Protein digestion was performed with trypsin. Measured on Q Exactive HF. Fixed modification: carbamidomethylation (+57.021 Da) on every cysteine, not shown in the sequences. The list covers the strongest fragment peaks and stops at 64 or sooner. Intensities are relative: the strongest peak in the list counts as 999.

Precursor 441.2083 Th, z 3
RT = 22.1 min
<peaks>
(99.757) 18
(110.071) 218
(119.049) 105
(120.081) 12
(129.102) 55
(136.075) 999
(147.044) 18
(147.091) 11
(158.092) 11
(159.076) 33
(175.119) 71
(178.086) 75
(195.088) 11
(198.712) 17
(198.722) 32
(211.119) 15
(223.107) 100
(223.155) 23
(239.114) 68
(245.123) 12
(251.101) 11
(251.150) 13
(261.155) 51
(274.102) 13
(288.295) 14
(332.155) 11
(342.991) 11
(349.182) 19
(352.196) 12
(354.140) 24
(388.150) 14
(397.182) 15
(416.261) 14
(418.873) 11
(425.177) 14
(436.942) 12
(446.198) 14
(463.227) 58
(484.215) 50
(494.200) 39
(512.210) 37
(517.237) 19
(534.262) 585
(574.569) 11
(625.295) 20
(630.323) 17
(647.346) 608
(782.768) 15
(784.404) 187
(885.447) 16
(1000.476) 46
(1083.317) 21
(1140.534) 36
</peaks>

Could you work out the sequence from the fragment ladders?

From precursor m/z 441.2083 and charge 3+, the neutral mass comes to 1320.603 Da.

y ions in order from the C-terminus, measured from water plus a proton (19.018):
y1 175.119: +156.101 = R
y3 349.182: +174.063 = possibly S + S
y4 463.227: +114.045 = N
y5 534.262: +71.035 = A
y6 647.346: +113.084 = L/I
y7 784.404: +137.058 = H
y8 885.447: +101.043 = T
y9 1000.476: +115.029 = D
Between the last y ion and the whole peptide (MH+): 321.13 = an unassigned stretch

Combined: [321.13]DTHLAN[174.063]R. These steps give only the mass of each gap. Mass does not tell L from I, so L stands for either.

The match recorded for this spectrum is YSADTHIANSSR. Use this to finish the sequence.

321.13 Da is YSA, whose residues add up to 321.132.
174.063 Da is SS, whose residues add up to 174.064.
Total: 1320.606 Da calculated, 1320.603 Da from the precursor.

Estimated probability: 99%
Ion assignments: 110.071 = Imm-H; 136.075 = Imm-Y; 158.092 = y1-NH3+; 159.076 = int(SA); 175.119 = y1+; 211.119 = int(TH-CO); 223.107 = a2+; 223.155 = int(HI-CO); 239.114 = int(TH); 245.123 = y2-NH3+; 251.101 = b2+; 251.150 = int(HI); 274.102 = int(SAD); 332.155 = y3-NH3+; 349.182 = y3+; 352.196 = int(THI); 354.140 = int(DTH); 425.177 = int(ADTH); 446.198 = y4-NH3+; 463.227 = y4+; 517.237 = y5-NH3+; 534.262 = y5+; 630.323 = y6-NH3+; 647.346 = y6+; 784.404 = y7+; 885.447 = y8+; 1000.476 = y9+; 1140.534 = y11-H2O+